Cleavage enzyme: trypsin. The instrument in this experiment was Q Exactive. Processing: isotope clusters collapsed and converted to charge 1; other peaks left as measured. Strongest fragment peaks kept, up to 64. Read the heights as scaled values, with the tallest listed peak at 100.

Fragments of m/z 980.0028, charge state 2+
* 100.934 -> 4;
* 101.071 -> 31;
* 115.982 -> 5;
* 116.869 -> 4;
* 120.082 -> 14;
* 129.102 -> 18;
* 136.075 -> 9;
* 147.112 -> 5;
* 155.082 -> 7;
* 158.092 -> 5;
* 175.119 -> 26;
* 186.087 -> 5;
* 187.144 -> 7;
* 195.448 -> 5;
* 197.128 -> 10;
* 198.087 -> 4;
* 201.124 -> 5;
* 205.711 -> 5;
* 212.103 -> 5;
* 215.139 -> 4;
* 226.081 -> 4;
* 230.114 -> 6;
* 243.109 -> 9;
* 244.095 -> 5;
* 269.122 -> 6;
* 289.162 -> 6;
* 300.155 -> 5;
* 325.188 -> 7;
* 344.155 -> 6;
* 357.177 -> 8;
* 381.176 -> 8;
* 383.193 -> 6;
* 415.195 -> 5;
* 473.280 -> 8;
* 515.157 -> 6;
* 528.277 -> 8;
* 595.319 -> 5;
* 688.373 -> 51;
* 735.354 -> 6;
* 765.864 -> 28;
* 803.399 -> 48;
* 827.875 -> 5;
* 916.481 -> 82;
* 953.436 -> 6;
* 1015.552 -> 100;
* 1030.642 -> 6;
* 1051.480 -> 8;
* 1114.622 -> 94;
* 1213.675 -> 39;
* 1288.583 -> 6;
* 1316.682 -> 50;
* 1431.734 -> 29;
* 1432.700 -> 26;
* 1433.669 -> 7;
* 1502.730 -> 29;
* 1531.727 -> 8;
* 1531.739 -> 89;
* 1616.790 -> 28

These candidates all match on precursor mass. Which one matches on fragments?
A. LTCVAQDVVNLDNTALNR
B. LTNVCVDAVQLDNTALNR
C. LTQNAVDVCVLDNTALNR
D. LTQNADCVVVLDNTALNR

Candidate D, LTQNADCVVVLDNTALNR. Matched b and y ions: 7 for A, 8 for B, 11 for C and 14 for D.

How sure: 99%
Peak labels:
101.071: immonium Q
158.092: y1-17
175.119: y1
186.087: NA internal
187.144: a2
197.128: b2-18
212.103: TQ-18 internal
215.139: b2
230.114: TQ internal
243.109: QN internal
289.162: y2
325.188: b3-18
344.155: TQN internal
415.195: TQNA internal
473.280: y4
528.277: b5
688.373: y6
803.399: y7
916.481: y8
1015.552: y9
1114.622: y10
1213.675: y11
1316.682: y12
1431.734: y13
1616.790: y15